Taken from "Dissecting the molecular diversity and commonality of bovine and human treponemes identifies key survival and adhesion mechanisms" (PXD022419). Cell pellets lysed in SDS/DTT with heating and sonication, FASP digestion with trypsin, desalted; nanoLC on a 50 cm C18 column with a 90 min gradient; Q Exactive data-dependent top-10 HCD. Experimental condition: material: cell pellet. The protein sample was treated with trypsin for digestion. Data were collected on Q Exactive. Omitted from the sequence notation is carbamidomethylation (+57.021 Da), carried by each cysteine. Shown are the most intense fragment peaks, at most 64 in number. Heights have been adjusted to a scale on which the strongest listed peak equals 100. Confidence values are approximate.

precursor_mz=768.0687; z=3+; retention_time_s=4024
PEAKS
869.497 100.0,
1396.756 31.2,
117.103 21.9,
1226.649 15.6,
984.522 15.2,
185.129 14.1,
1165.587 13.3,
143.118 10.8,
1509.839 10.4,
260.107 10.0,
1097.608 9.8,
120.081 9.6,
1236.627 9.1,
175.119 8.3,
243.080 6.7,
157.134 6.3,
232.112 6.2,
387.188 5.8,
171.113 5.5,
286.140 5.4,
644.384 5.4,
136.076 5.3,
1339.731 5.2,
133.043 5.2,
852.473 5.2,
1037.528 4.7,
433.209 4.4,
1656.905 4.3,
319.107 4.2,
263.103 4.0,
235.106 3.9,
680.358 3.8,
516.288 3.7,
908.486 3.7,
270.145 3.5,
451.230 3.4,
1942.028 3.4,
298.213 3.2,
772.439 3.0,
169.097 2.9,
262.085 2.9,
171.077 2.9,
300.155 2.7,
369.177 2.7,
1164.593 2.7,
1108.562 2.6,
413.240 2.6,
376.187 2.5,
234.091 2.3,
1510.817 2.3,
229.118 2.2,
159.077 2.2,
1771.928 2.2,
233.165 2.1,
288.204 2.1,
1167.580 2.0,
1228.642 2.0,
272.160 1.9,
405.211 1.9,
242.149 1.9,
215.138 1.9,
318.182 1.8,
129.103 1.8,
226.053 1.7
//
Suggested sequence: VCTGLDFLGLEIDPQKNNIR, probability 99%
Calculated monoisotopic mass: 2301.1787 Da
Precursor mass error: +2.4 ppm
Explained intensity: 71%
Cleavages seen: 16 of 19
Protein: Acetate kinase (ackA, A0A0B7H073)
Neutral mass: 2301.184 Da
Ion assignments: y1 = 175.119; y2 = 288.204; y4 = 516.288; y5 = 644.384; y6 = 772.439; y7 = 869.497; y8 = 984.522; y9 = 1097.608; y10 = 1226.649; y11 = 1339.731; y12 = 1396.756; y13 = 1509.839; y14 = 1656.905; y15 = 1771.928; y17 = 1942.028; b2 = 260.107; y7-NH3 = 852.473; a2 = 232.112; internal GL-CO = 143.118; internal TG = 159.077; internal GL = 171.113; internal LD = 229.118; internal CT-CO = 234.091; internal DF-CO = 235.106; internal CT = 262.085; internal DF = 263.103; internal TGL = 272.160; internal GLD = 286.140; internal GLE = 300.155; internal FLG = 318.182; internal CTG = 319.107; internal LDF = 376.187; internal TGLD = 387.188; internal LGLE = 413.240; internal GLDF = 433.209; imm. F = 120.081; imm. C(cam) = 133.043